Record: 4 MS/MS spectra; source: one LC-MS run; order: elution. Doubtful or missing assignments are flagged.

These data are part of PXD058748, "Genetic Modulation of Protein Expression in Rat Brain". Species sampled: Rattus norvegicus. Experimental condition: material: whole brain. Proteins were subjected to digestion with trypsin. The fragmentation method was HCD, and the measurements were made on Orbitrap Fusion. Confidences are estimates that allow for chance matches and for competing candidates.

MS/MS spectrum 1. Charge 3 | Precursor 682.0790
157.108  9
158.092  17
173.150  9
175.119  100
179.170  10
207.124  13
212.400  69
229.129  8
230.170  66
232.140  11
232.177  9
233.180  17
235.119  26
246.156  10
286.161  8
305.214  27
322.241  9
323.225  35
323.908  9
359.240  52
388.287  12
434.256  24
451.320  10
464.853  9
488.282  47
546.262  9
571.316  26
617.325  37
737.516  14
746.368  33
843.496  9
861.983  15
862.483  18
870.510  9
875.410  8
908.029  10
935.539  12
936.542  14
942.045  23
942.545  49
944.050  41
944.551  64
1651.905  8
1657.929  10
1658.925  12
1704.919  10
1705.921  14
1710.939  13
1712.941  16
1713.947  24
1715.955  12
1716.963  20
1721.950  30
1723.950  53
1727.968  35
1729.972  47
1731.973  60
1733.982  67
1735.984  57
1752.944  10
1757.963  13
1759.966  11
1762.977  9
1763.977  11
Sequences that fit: {"(tmtpro)-K(tmtpro)K(tmtpro)EEEELAR": "99%"}
Peak annotations: 175.119 -> y1, 359.240 -> y3, 488.282 -> y4, 617.325 -> y5, 746.368 -> y6, 305.214 -> cleaved tag, 158.092 -> y1-NH3, 737.516 -> b1, 246.156 -> y2, 157.108 -> y1-H2O, 843.496 -> b6²⁺, 229.129 -> y2-NH3, 875.410 -> y7

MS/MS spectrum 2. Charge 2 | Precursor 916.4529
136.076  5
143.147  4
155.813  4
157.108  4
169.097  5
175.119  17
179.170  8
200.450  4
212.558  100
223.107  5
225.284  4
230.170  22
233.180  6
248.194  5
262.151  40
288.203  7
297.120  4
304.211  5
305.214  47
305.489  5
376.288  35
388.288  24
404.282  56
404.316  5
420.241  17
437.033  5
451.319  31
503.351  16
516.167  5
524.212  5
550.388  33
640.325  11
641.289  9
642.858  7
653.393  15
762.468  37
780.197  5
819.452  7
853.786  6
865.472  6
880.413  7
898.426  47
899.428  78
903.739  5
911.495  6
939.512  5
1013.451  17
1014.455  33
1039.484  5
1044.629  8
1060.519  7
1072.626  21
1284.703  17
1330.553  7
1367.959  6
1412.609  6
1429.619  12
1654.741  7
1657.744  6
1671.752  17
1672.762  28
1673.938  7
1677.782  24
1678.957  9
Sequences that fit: {"(tmtpro)-VVSNDDGSISYESR": "95%"}
Peak annotations: 404.282 -> b1, 898.426 -> y8, 305.214 -> cleaved tag, 262.151 -> y2, 376.288 -> a1, 175.119 -> y1, 1013.451 -> y9, 503.351 -> b2, 641.289 -> y5, 1060.519 -> b8-H2O, 880.413 -> y8-H2O, 819.452 -> b5, 136.076 -> immonium Y, 157.108 -> y1-H2O

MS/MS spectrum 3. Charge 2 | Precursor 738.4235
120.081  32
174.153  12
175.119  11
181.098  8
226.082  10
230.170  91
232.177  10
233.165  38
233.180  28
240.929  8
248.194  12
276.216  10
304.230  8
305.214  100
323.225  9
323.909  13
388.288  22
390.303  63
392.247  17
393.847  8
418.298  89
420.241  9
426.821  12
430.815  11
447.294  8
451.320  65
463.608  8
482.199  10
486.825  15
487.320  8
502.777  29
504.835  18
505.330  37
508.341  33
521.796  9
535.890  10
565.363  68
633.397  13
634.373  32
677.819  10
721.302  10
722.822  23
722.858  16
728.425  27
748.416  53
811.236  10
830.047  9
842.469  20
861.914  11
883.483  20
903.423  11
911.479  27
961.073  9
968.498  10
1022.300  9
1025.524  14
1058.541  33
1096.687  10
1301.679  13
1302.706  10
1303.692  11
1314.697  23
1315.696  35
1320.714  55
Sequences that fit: {"(tmtpro)-LTDNYNK(tmtpro)": "70%", "none of these": "30%"}
Peak annotations: 305.214 -> cleaved tag, 418.298 -> b1, 565.363 -> y2, 451.320 -> y1, 390.303 -> a1, 748.416 -> b4, 1058.541 -> y6, 634.373 -> b3, 911.479 -> b5, 728.425 -> y3, 842.469 -> y4, 883.483 -> a5, 1025.524 -> b6

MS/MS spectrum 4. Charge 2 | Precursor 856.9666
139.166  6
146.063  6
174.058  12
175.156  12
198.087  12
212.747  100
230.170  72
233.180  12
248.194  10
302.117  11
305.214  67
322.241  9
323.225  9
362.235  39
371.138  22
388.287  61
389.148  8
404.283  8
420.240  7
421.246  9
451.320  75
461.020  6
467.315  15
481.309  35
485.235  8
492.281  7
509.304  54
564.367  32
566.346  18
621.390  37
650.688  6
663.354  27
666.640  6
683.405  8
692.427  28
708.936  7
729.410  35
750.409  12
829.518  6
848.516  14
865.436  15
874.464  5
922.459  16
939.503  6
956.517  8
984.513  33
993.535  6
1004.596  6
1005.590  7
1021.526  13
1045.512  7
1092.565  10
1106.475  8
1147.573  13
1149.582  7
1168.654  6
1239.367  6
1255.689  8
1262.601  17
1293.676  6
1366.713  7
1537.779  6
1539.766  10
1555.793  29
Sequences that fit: {"(ac)-MQSYK(tmtpro)YDK(tmtpro)": "60%", "none of these": "40%"}
Peak annotations: 451.320 -> y1, 305.214 -> cleaved tag, 729.410 -> y3, 984.513 -> b5, 371.138 -> b3-H2O, 566.346 -> y2, 1262.601 -> b7, 1147.573 -> b6, 174.058 -> b1, 302.117 -> b2, 389.148 -> b3, 683.405 -> int SYK(tmtpro), 956.517 -> a5, 146.063 -> a1, 874.464 -> int YK(tmtpro)YD